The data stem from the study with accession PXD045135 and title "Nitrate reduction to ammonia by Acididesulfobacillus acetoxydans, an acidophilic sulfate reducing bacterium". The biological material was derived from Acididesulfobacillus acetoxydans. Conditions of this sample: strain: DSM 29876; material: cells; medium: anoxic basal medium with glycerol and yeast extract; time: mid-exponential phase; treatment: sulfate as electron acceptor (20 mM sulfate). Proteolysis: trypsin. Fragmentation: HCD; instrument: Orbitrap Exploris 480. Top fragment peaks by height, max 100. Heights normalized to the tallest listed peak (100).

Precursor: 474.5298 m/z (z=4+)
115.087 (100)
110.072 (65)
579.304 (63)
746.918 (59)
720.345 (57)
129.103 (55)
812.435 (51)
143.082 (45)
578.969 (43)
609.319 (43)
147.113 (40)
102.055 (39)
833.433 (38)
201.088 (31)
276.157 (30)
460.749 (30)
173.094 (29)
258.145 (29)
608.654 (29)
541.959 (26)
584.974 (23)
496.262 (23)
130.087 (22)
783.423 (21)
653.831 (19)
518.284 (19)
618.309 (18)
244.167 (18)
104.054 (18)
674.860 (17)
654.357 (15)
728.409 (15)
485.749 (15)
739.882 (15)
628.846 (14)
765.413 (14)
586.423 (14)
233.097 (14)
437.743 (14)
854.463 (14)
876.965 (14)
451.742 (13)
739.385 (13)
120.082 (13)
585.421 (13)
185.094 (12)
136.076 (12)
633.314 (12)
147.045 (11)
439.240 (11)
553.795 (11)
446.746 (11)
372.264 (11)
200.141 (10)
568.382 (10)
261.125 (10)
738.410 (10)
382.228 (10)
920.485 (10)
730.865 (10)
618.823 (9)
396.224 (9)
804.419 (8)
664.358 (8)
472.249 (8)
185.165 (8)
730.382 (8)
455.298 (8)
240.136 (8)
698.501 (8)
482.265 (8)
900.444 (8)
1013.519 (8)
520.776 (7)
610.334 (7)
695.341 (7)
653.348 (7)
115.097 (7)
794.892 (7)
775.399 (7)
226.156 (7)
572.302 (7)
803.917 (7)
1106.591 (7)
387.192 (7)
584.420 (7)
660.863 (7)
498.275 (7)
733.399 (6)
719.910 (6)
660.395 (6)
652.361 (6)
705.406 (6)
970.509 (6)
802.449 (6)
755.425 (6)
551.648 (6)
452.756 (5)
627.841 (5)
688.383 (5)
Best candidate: KLVNIAIEAYKHRDPK
Certainty: fairly confident
Modifications: none | Formula: C86H143N25O23 | Theoretical neutral mass: 1894.0789 Da | Mass error: +5.9 ppm | Bond coverage: 8 of 15 | Protein's organism: Acididesulfobacillus acetoxydans | Measured neutral mass: 1894.090 Da | Order not fixed by the main ion series: K1-N4, E8-K11, R13-D14
Peak identities: H immonium 110.072 | y1-18 129.103 | y1 147.113 | E immonium 102.055 | y4(2+) 258.145 | y1-17 130.087 | y2 244.167 | y10(2+) 628.846 | Y immonium 136.076 | b5 568.382 | y11(2+) 664.358 | b4 455.298 | y2-18 226.156 | y9(2+) 572.302 | y4-17 498.275 | y5 652.361
Another precursor seems to contribute: AAEMGLRPVHLSDLEEK, 4+, precursor 474.50. Ions: b2 143.082 | y2 276.157 | y4 518.284 | y5 633.314 | y6 720.345 | y7 833.433